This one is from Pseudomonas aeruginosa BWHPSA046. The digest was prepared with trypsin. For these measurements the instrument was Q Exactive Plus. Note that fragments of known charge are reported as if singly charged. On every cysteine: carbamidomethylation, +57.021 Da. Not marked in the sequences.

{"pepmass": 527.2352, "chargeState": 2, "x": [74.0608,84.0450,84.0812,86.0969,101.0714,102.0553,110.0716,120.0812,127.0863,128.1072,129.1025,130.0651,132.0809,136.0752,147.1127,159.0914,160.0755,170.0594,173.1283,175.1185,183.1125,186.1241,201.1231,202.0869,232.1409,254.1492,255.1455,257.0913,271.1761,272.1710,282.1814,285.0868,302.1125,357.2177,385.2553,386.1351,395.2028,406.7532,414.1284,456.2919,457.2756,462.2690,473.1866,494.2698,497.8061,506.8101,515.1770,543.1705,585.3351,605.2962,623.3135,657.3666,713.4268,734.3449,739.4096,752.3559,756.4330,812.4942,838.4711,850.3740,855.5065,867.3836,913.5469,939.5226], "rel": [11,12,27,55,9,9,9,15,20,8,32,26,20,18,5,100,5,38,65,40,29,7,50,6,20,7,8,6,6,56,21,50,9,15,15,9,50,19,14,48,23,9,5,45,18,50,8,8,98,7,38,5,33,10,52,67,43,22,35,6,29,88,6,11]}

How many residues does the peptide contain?
8 residues long.

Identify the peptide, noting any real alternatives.
WDEEVYGR [near certain, 99%]

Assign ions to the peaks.
y1 (175.1185), y2 (232.1409), y3 (395.2028), y4 (494.2698), y5 (623.3135), y6 (752.3559), y7 (867.3836), b2 (302.1125), y6-18 (734.3449), internal DEEV (473.1866), Imm-E-18 (84.0450), Imm-E (102.0553), Imm-Y (136.0752), Imm-W (159.0914)

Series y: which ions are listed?
y1, y2, y3, y4, y5, y6 and y7.

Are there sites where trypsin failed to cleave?
No missed sites.

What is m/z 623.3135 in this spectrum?
The peak at m/z 623.3135 is the ion y5, which here means the last 5 residues (EVYGR), charge 1+.